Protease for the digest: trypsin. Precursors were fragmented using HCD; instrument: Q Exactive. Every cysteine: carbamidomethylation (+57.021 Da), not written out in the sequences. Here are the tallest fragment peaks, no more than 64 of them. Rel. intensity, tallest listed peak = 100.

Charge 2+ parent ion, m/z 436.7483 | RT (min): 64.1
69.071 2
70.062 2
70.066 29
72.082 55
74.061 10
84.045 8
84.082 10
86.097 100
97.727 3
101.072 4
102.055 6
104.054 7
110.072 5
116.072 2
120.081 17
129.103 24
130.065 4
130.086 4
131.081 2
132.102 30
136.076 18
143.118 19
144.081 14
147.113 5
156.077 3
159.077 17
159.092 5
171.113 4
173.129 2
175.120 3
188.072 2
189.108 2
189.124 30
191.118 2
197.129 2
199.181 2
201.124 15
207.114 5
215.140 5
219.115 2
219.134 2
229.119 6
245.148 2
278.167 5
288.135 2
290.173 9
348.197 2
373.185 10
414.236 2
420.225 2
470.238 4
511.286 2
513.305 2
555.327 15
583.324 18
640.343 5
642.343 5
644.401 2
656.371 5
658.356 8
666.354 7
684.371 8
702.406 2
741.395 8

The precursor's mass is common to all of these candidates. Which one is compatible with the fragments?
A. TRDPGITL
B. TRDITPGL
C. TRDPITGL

C, TRDPITGL.

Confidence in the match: 0.95
Peak annotations:
ion	m/z
imm(P)	70.066
a1+	74.061
imm(L/I)	86.097
internal-TG-CO	131.081
y1+	132.102
internal-TG	159.077
y2-H2O+	171.113
y2+	189.124
internal-IT-H2O	197.129
internal-IT	215.140
y3+	290.173
b3+	373.185
b4+	470.238
a5+	555.327
b5+	583.324
b6-H2O+	666.354
b6+	684.371
b7+	741.395